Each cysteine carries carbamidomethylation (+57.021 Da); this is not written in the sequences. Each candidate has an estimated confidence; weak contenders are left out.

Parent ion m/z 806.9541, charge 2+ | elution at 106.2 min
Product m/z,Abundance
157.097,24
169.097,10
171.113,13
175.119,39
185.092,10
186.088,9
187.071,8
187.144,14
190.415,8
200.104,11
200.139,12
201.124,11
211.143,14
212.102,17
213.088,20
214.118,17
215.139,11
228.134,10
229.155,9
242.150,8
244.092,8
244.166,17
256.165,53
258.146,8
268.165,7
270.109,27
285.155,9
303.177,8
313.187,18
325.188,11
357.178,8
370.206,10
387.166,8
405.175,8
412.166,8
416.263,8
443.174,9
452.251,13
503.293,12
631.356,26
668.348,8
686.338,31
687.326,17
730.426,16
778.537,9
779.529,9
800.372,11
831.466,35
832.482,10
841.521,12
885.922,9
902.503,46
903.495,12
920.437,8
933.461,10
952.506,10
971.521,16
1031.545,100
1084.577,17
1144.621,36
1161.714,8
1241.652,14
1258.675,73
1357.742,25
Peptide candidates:
* GVVVNIEATVQSIQR (99%)
Formula: C69H121N21O23; Calculated monoisotopic mass: 1611.8944 Da; Intensity explained: 56%; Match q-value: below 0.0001; Protein match: Cell division protein FtsA (ftsA, Q1LIN0); Species: Cupriavidus metallidurans; Observed mass: 1611.894 Da
Fragment assignments: 157.097 [b2] | 175.119 [y1] | 200.139 [internal-NI-28] | 201.124 [internal-TV] | 214.118 [internal-VN] | 228.134 [internal-NI] | 242.150 [internal-IQ] | 256.165 [b3] | 303.177 [y2] | 313.187 [internal-VVN] | 357.178 [internal-NIE] | 416.263 [y3] | 452.251 [b5-17] | 503.293 [y4] | 631.356 [y5] | 730.426 [y6] | 831.466 [y7] | 902.503 [y8] | 1031.545 [y9] | 1144.621 [y10] | 1241.652 [y11-17] | 1258.675 [y11] | 1357.742 [y12]

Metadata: Sample: Cupriavidus metallidurans CH34. The proteins underwent trypsin digestion. Tandem mass spectra were obtained on Orbitrap Exploris 480 by means of HCD fragmentation.